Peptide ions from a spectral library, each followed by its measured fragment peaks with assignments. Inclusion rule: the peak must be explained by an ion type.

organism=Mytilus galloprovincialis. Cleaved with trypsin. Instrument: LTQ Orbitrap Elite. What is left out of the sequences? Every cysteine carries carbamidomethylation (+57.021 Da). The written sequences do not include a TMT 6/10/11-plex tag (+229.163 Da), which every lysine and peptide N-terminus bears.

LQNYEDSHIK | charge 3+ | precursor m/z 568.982
102.055 8 E immonium
110.071 80 H immonium
136.076 39 Y immonium
197.103 5 int(SH-CO)
225.098 9 int(SH)
230.170 53 cleaved tag
315.259 10 a1
343.254 21 b1
376.276 89 y1
471.312 25 b2
489.360 100 y2
557.360 4 a3
585.355 71 b3
626.417 13 y3
713.447 11 y4
720.423 9 a4
748.421 22 b4
828.474 13 y5
849.468 5 a5
877.455 16 b5
992.487 73 b6
1061.505 15 b7-H2O
1079.524 27 b7
Reliability: very high

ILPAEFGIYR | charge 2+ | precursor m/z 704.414
120.081 17 F immonium
136.076 24 Y immonium
141.102 5 int(PA-CO)
158.092 6 y1-NH3
169.097 5 int(PA)
175.119 25 y1
201.087 4 int(AE)
230.170 100 cleaved tag
298.140 16 int(PAE)
315.259 34 a1
321.156 16 y2-NH3
338.182 6 y2
343.254 49 b1
428.343 5 a2
456.338 34 b2
502.230 10 int(PAEFG)
508.288 6 y4
615.313 7 int(PAEFGI)
624.427 7 b4
638.329 8 y5-NH3
655.357 26 y5
725.472 5 a5
753.470 31 b5
784.396 4 y6
855.435 10 y7
900.535 5 b6
935.460 11 y8-NH3
952.490 91 y8
957.558 31 b7
1065.571 45 y9
Reliability: very high